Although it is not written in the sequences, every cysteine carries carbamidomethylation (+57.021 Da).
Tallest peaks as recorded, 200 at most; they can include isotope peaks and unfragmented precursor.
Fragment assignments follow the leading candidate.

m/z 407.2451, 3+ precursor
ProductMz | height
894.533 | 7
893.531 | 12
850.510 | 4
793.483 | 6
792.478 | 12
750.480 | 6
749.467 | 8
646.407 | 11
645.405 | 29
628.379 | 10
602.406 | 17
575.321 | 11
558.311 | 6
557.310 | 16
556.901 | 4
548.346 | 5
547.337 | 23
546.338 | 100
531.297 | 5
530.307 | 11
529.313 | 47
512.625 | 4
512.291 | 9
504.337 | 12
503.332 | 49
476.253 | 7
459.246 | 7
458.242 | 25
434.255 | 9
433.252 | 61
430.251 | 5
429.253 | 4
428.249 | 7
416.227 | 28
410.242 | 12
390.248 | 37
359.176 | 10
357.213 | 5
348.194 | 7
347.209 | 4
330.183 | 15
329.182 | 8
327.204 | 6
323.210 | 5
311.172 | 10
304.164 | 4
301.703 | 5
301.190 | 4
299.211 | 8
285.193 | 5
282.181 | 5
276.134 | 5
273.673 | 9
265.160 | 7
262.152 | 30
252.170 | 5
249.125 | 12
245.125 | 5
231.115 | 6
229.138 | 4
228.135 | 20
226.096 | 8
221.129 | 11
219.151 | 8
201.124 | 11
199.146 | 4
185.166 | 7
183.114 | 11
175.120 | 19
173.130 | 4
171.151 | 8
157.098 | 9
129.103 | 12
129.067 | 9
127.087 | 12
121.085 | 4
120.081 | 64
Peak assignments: {"175.120": "y1", "262.152": "y2", "433.252": "y3", "546.338": "y4", "273.673": "y4++", "645.405": "y5", "323.210": "y5++", "792.478": "y6", "893.531": "y7", "129.067": "b2", "228.135": "b3", "327.204": "b4", "428.249": "b5", "575.321": "b6", "245.125": "y2-NH3", "416.227": "y3-NH3", "529.313": "y4-NH3", "265.160": "y4-NH3++", "628.379": "y5-NH3", "410.242": "b5-H2O", "557.310": "b6-H2O", "299.211": "a4", "129.103": "internal GV-CO", "157.098": "internal GV", "171.151": "internal VV-CO", "173.130": "internal VT-CO", "183.114": "internal VT-H2O", "199.146": "internal VV", "201.124": "internal VT", "221.129": "internal TF-CO", "231.115": "internal TF-H2O", "249.125": "internal TF", "285.193": "internal IK(carb)", "330.183": "internal VTF-H2O", "348.194": "internal VTF", "357.213": "internal GVVT", "120.081": "F immonium", "121.085": "F immonium iso1", "229.138": "b3 iso1", "429.253": "b5 iso1", "434.255": "y3 iso1", "547.337": "y4 iso1", "558.311": "b6-H2O iso1", "646.407": "y5 iso1", "793.483": "y6 iso1", "894.533": "y7 iso1"}
Peptide call: AGVVTFVIK(carb)SR (confidence 0.90)
Modifications: carbamylation on K9 | Monoisotopic mass: 1218.7085 Da | Precursor mass error: +4.1 ppm | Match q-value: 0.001 | Source protein: Collagen alpha-3(VI) chain isoform X2 (COL6A3, A0A6J0UD58) | Position in protein: 971-981 | Taxon: Pogona vitticeps | Order taken from the database: A1-G2

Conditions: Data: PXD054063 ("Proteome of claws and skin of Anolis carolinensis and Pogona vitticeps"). Species in the dataset: Anolis carolinensis and Pogona vitticeps. Recorded for this sample: material: back skin. The digesting enzyme was trypsin. Acquisition: HCD on Orbitrap Exploris 480.